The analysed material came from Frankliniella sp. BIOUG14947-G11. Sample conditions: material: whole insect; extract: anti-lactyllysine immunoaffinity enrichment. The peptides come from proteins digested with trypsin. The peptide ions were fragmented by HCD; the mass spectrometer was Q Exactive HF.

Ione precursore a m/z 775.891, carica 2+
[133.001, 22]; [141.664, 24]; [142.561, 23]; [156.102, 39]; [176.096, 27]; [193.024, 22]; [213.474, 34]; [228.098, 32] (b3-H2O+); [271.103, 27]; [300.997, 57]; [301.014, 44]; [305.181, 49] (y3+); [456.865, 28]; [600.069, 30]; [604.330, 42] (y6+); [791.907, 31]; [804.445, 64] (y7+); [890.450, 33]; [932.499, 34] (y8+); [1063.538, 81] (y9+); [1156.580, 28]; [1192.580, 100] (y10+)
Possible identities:
1) STGLEMQK[+72.0211]AVESAK - 0.40